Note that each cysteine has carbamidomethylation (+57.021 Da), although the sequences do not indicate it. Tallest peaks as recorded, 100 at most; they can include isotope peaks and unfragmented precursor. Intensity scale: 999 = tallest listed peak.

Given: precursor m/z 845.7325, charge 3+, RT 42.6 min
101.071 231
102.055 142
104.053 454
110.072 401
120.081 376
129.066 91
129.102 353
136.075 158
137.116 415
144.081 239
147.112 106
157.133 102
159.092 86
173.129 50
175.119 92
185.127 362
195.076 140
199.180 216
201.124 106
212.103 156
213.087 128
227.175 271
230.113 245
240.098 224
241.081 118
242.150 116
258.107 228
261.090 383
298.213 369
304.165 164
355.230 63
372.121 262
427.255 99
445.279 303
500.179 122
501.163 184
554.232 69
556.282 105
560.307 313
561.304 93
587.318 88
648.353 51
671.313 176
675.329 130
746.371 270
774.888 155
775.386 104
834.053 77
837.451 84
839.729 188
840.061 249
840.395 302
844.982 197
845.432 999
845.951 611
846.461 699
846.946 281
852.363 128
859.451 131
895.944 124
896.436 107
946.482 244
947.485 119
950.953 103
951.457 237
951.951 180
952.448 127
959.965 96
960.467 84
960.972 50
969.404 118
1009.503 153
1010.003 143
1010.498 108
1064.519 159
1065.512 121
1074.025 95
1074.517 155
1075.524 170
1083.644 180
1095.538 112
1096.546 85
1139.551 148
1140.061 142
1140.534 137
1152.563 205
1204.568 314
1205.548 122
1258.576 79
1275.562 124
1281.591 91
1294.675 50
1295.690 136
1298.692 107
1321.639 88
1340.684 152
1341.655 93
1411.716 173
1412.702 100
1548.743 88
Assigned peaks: 185.127 (y1); 445.279 (y3); 560.307 (y4); 675.329 (y5); 746.371 (y6); 859.451 (y7); 946.482 (y8); 1075.524 (y9); 1204.568 (y10); 1340.684 (y11); 1411.716 (y12); 774.888 (y13 2+); 895.944 (y15 2+); 959.965 (y16 2+); 1009.503 (y17 2+); 1074.025 (y18 2+); 1139.551 (y19 2+); 258.107 (b2); 950.953 (y16-H2O 2+); 951.457 (y16-NH3 2+); 240.098 (b2-H2O); 241.081 (b2-NH3); 372.121 (b3-NH3); 500.179 (b4-H2O); 501.163 (b4-NH3); 969.404 (b8-H2O); 554.232 (b9-NH3 2+); 101.071 (a1); 230.113 (a2); 839.729 (p-H2O 3+); 173.129 (SL-CO internal); 201.124 (SL internal); 261.090 (EM internal); 102.055 (immonium E); 104.053 (immonium M); 110.072 (immonium H); 120.081 (immonium F); 775.386 (y13 2+ isotope); 840.061 (p-H2O 3+ isotope); 840.395 (p-H2O 3+ 2nd isotope); 947.485 (y8 isotope); 951.951 (y16-NH3 2+ isotope); 952.448 (y16-NH3 2+ 2nd isotope); 960.467 (y16 2+ isotope); 960.972 (y16 2+ 2nd isotope); 1010.003 (y17 2+ isotope); 1010.498 (y17 2+ 2nd isotope); 1074.517 (y18 2+ isotope); 1140.061 (y19 2+ isotope)
Call: QEMEVQNQHAK(+8.01)EESLADDLFR(+10.01) [firm]
Mods: a heavy SILAC label on K11 and a heavy SILAC label on R21
Calculated monoisotopic mass: 2534.1826 Da
Precursor mass error: -2.7 ppm
Explained intensity: 51%
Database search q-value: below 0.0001
Organism: Homo sapiens
Neutral mass: 2534.176 Da
Order taken from the database: Q1-E2, N7-Q8, L19-F20

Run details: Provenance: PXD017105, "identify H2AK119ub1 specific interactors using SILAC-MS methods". Species sampled: Homo sapiens. The sample: strain: HEK293T; material: nuclear extract pull-down; extract: mononucleosome pull-down, in-gel digest; bait: H2AK119ub1 mononucleosome and unmodified H2A mononucleosome mixed. Digestion was done with trypsin. Fragmentation was carried out by HCD, with Q Exactive as the instrument.